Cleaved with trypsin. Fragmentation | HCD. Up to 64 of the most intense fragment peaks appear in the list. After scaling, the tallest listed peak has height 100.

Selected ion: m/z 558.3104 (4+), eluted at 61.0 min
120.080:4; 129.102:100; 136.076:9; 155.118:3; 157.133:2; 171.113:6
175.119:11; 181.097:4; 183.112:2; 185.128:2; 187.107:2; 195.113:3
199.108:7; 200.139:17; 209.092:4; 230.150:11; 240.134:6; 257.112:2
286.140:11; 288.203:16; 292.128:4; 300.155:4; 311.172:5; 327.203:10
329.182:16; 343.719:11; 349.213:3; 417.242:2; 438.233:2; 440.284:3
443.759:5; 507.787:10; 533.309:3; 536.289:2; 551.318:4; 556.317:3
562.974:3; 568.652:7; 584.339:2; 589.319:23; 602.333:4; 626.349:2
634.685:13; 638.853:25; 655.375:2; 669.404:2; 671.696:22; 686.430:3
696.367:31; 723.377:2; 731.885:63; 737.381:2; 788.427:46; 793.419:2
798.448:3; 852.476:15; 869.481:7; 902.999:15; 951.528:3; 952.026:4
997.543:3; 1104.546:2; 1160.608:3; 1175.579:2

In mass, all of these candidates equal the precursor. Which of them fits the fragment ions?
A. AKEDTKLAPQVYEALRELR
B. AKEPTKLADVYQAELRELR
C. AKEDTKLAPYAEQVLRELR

Chosen: B (AKEPTKLADVYQAELRELR). Matched fragment ions of the b and y series: 12 for A, 21 for B and 11 for C.

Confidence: 0.99
Peak annotations: 731.885 -> y12 2+; 788.427 -> y13 2+; 696.367 -> y11 2+; 638.853 -> y10 2+; 589.319 -> y9 2+; 200.139 -> b2; 288.203 -> y2; 329.182 -> b3; 852.476 -> y14 2+; 902.999 -> y15 2+; 634.685 -> y16 3+; 343.719 -> y5 2+; 286.140 -> internal ADV; 175.119 -> y1; 230.150 -> internal TK; 507.787 -> y8 2+; 327.203 -> internal PTK; 136.076 -> imm Y; 568.652 -> y14 3+; 869.481 -> y7-NH3; 199.108 -> internal PT; 171.113 -> internal PT-CO; 311.172 -> b3-H2O; 443.759 -> y7 2+; 181.097 -> internal PT-H2O; 602.333 -> y15 3+; 292.128 -> internal YQ; 300.155 -> internal LAD; 952.026 -> y16 2+ iso1; 997.543 -> y8-NH3; 686.430 -> y5; 1160.608 -> y9-NH3; 556.317 -> y4-NH3; 440.284 -> internal PTKL; 798.448 -> y6-NH3; 951.528 -> y16 2+; 669.404 -> y5-NH3; 183.112 -> b2-NH3; 723.377 -> y12-NH3 2+; 655.375 -> b6; 626.349 -> internal PTKLAD; 417.242 -> y3; 185.128 -> internal LA; 157.133 -> internal LA-CO